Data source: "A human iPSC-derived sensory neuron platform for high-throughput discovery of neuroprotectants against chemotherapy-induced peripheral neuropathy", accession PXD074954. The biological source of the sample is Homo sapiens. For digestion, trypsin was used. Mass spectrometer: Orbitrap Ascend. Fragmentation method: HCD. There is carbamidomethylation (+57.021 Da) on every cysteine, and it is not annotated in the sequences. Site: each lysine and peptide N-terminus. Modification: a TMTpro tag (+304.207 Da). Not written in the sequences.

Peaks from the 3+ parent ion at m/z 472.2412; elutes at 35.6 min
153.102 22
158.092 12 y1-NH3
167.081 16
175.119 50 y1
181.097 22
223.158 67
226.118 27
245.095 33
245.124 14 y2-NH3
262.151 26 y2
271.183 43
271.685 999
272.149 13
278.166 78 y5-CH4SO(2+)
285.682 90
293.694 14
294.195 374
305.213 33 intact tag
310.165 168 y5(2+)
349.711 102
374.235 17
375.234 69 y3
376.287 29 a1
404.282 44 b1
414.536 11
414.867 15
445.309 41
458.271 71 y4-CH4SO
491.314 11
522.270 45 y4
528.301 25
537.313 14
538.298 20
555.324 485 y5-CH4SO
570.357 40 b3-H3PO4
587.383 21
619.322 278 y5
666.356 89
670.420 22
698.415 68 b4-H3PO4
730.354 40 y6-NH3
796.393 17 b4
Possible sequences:
1. VS(ph)PQPM(ox)ISR 0.99
PTMs: phosphorylation on S2 and oxidation on M6
Molecular formula: C51[13C]7H101N14[15N]2O20PS
Calculated monoisotopic mass: 1413.7012 Da
Error: +0.4 ppm
Intensity explained: 43%
Cleavages seen: 6 of 8
Protein match: SLAIN motif-containing protein 2 (SLAIN2, Q9P270)
Protein's organism: Homo sapiens